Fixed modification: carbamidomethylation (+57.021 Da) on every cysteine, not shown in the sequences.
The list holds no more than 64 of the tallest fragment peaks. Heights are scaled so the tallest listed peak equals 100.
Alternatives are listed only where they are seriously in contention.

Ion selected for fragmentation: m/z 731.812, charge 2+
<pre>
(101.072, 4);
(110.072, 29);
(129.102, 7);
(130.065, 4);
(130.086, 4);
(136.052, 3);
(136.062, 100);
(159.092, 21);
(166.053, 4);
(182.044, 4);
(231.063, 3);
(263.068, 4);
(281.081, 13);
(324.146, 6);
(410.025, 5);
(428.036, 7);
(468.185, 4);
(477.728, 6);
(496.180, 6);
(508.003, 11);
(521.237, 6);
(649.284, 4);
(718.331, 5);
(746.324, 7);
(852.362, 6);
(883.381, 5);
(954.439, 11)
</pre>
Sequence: DDQHLHHWLDM[Oxidation] (high, 99%)
Backbone bonds with an ion: 6 of 10
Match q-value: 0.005
Protein: Urocanate hydratase (hutU, A6T6L0)
Species: Klebsiella pneumoniae
Observed mass: 1461.609 Da
Ion assignments:
<pre>
(101.072, 4) immonium Q;
(110.072, 29) immonium H;
(129.102, 7) n/a;
(130.065, 4) n/a;
(130.086, 4) n/a;
(136.052, 3) n/a;
(136.062, 100) n/a;
(159.092, 21) immonium W;
(166.053, 4) y(1)+;
(182.044, 4) n/a;
(231.063, 3) b(2)+;
(263.068, 4) y(2)-H2O+;
(281.081, 13) y(2)+;
(324.146, 6) n/a;
(410.025, 5) n/a;
(428.036, 7) n/a;
(468.185, 4) a(4)+;
(477.728, 6) n/a;
(496.180, 6) b(4)+;
(508.003, 11) n/a;
(521.237, 6) n/a;
(649.284, 4) b(10)++;
(718.331, 5) a(6)+;
(746.324, 7) b(6)+;
(852.362, 6) n/a;
(883.381, 5) b(7)+;
(954.439, 11) n/a
</pre>

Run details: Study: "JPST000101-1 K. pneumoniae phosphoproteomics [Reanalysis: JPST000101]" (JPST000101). The material is from Klebsiella pneumoniae. Proteolysis was carried out with trypsin. Measured on TripleTOF 5600.